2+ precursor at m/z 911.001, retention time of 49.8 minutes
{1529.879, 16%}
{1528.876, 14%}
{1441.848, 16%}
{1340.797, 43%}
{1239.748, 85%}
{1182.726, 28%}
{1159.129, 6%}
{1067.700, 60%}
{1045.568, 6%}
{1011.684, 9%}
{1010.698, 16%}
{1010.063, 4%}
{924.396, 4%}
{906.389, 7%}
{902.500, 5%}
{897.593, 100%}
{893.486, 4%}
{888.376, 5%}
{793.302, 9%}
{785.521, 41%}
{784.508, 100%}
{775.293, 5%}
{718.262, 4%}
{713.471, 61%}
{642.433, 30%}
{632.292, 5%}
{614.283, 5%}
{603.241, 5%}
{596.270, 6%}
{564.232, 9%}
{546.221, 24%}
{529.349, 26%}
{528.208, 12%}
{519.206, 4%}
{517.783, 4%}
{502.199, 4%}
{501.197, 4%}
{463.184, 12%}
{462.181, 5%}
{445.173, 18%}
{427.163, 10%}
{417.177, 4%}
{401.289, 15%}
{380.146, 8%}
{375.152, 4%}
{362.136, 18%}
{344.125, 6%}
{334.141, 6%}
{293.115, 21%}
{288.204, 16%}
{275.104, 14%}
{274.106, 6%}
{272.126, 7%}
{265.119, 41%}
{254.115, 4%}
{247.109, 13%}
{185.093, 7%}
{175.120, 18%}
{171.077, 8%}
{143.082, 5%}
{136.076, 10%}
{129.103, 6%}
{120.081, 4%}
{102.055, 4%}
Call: EYSTTGDGLLAALQILR
Confidence: very high, 99%
Alternatives: none close
Calculated monoisotopic mass: 1819.9680 Da
Bonds covered: 14 of 16
Source protein: Phosphoglucosamine mutase (glmM, Q72CK1)
Position in protein: 338-354
Precursor neutral mass: 1819.987 Da
Order taken from the database: E1-Y2, G8-L9
Interpreted peaks: 102.06 (a1); 136.08 (immonium Y); 143.08 (int AA); 175.12 (y1); 265.12 (a2); 274.11 (int TGD); 275.10 (b2-H2O); 288.20 (y2); 293.12 (b2); 362.14 (b3-H2O); 375.15 (int TTGD); 380.15 (b3); 401.29 (y3); 463.18 (b4-H2O); 529.35 (y4); 564.23 (b5-H2O); 642.43 (y5); 713.47 (y6); 784.51 (y7); 793.30 (b8-H2O); 897.59 (y8); 906.39 (b9-H2O); 924.40 (b9); 1067.70 (y10); 1182.73 (y11); 1239.75 (y12); 1340.80 (y13); 1441.85 (y14); 1528.88 (y15); 1529.88 (y15 isotope)

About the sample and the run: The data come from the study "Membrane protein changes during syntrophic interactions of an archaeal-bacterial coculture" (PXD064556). The study covers Nitratidesulfovibrio vulgaris str. Hildenborough and Methanococcus maripaludis S2. Recorded for this sample: material: whole cells; medium: CCMA medium, anaerobic, 37 °C; time: stationary phase. Proteins were proteolysed with trypsin. Instrument and fragmentation method: Orbitrap Exploris 480, HCD.